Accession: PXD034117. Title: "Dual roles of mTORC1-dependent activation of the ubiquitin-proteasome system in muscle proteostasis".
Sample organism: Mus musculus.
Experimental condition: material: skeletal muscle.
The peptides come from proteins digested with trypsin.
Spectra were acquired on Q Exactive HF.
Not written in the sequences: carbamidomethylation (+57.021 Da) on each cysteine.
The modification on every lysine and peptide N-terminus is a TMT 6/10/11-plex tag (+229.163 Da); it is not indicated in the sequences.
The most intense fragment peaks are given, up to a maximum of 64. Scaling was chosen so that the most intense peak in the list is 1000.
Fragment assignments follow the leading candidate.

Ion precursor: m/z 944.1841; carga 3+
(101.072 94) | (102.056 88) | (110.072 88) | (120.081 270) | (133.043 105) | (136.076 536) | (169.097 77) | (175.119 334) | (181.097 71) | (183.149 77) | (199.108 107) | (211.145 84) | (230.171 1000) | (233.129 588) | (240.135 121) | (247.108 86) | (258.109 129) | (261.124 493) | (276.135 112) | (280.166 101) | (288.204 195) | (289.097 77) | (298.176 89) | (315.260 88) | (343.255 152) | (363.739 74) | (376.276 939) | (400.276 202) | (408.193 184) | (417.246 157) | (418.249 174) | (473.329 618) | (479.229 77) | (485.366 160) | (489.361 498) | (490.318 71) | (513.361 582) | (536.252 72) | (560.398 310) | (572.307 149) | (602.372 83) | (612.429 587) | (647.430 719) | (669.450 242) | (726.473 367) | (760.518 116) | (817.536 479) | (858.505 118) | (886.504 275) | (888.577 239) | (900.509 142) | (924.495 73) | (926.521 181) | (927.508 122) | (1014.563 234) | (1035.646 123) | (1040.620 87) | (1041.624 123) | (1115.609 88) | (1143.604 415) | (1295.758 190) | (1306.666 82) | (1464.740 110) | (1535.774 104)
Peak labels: 101.072 Imm-Q | 102.056 Imm-E | 120.081 Imm-F | 133.043 Imm-C(cam) | 136.076 Imm-Y | 169.097 int. AP | 230.171 whole tag | 233.129 int. PY-28 | 258.109 int. QE | 261.124 int. PY | 276.135 int. FAG | 289.097 int. CQ | 315.260 a1 | 343.255 b1 | 376.276 y1 | 400.276 b2 | 408.193 int. PYF | 479.229 int. APYF | 485.366 a3 | 489.361 y2 | 513.361 b3 | 536.252 int. PYFAG | 560.398 y3 | 612.429 b4 | 647.430 y4 | 669.450 b5 | 726.473 b6 | 760.518 y5 | 817.536 y6 | 858.505 a7 | 886.504 b7 | 888.577 y7 | 1014.563 b8 | 1035.646 y8 | 1115.609 a9 | 1143.604 b9 | 1295.758 y10 | 1306.666 b10 | 1464.740 b12 | 1535.774 b13
Hits: {"IGIVGGCQEYTGAPYFAGISALK": "99%"}
PTMs: only the fixed ones
Formula: C124[13C]8H206N28[15N]2O36S
Calculated monoisotopic mass: 2829.5141 Da
Explained intensity: 77%
Protein match: ATP-dependent (S)-NAD(P)H-hydrate dehydratase (Naxd, Q9CZ42)
Position in protein: 72-94
Taxon: Mus musculus
Observed mass: 2829.530 Da